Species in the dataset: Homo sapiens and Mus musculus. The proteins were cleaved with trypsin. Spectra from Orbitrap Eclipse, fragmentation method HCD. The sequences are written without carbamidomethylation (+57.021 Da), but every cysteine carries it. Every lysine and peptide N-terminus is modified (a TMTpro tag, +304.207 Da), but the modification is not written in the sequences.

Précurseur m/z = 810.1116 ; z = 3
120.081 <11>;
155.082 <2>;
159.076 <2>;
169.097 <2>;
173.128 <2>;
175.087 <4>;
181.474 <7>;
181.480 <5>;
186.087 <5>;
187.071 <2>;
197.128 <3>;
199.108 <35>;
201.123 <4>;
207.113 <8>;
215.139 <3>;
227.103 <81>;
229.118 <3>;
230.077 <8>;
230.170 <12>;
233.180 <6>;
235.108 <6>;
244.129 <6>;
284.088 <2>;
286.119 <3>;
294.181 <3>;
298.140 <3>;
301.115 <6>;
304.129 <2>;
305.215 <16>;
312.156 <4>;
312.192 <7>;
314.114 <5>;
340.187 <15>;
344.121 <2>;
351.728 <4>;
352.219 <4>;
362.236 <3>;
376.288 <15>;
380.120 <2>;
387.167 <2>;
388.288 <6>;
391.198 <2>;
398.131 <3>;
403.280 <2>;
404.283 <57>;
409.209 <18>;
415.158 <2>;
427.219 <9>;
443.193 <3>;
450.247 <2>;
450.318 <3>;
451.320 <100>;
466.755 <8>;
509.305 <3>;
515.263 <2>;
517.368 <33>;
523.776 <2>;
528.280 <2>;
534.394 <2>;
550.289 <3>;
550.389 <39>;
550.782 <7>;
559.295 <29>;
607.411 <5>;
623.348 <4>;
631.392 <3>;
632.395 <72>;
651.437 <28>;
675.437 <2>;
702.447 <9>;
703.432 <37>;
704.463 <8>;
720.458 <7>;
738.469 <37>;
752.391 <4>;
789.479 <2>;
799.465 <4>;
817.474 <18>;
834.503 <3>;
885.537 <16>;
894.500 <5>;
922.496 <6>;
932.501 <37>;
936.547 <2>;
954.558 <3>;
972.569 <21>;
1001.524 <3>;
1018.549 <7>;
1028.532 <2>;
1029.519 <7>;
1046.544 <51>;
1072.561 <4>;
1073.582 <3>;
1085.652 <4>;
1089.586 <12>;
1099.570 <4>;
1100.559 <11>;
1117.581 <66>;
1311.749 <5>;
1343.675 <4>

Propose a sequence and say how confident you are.
VLDANDNAPEISFSTVK (prob. 99%)

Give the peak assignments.
120.081 is Imm-F; 159.076 is int(DA-CO); 169.097 is int(AP); 173.128 is int(IS-CO); 186.087 is int(AN); 187.071 is int(DA); 199.108 is int(PE-CO); 201.123 is int(IS); 207.113 is int(SF-CO); 227.103 is int(PE); 229.118 is int(LD); 230.077 is int(ND); 235.108 is int(SF); 298.140 is int(APE); 301.115 is int(DAN); 305.215 is whole tag; 340.187 is int(PEI); 344.121 is int(NDN); 376.288 is a1; 404.283 is b1; 415.158 is int(ANDN); 427.219 is int(PEIS); 451.320 is y1; 517.368 is b2; 550.389 is y2; 632.395 is b3; 651.437 is y3; 675.437 is a4; 703.432 is b4; 720.458 is y4-H2O; 738.469 is y4; 789.479 is a5; 799.465 is b5-H2O; 817.474 is b5; 885.537 is y5; 932.501 is b6; 954.558 is y6-H2O; 972.569 is y6; 1018.549 is a7; 1028.532 is b7-H2O; 1029.519 is b7-NH3; 1046.544 is b7; 1085.652 is y7; 1089.586 is a8; 1099.570 is b8-H2O; 1100.559 is b8-NH3; 1117.581 is b8; 1311.749 is y9; 1343.675 is b10

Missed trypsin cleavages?
Missed sites: 0.

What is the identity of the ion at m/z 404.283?
m/z 404.283 is b1: the first residue (V), charge 1+.

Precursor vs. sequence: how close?
Compared with the calculated m/z (810.1120), the error amounts to -0.5 ppm.

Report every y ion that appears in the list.
y1, y2, y3, y4, y5, y6, y7 and y9.